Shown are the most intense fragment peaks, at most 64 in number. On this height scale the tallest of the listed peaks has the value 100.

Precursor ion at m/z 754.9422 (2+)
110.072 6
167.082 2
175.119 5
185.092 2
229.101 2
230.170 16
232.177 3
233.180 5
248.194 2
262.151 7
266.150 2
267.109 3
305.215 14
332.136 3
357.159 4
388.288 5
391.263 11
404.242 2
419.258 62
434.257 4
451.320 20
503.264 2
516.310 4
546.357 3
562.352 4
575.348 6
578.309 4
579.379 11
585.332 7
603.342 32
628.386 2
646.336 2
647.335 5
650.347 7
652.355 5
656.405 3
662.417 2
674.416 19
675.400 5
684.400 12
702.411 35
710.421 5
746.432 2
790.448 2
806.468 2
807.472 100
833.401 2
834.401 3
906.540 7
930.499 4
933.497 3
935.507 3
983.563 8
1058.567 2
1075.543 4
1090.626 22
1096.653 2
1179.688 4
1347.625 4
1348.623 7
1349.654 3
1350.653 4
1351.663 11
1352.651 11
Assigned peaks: y1 +K(tmtpro) 451.320; y2 +Q 579.379; y3 +M 710.421; y4 +P 807.472; y4^2 404.242; y5 +V 906.540; y7 +PS 1090.626; b1 +(tmtpro)-N 419.258; b2 +P 516.310; b3 +S 603.342; b4 +V 702.411; b6 +PM 930.499; b7 +Q 1058.567; y2-NH3 562.352; y4-NH3 790.448; b3-H2O 585.332; b4-H2O 684.400; a1 391.263; a3 575.348; a4 674.416; precursor-NH3^2 746.432; PS-H2O internal 167.082; PS internal 185.092; PM internal 229.101; PMQ internal 357.159; tag ion 305.215
Interpretation: (tmtpro)-NPSVPMQK(tmtpro) (99%)
PTMs: a TMTpro tag on the N-terminus and a TMTpro tag on K8 | Formula: C54[13C]14H115N13[15N]4O18S | Share of listed intensity explained: 69% | Bond coverage: 7 of 7 | From protein: Glycylpeptide N-tetradecanoyltransferase 2 (NMT2, O60551) | Location: 83-90 | Protein's organism: Homo sapiens | Measured neutral mass: 1507.870 Da | Stretches of unproven order: none

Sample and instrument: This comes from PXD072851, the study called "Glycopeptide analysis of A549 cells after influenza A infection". Sample conditions: organism: Homo sapiens; influenza A virus; strain: A549; material: cells; fraction: F14. Enzyme: trypsin. The data were collected using HCD fragmentation.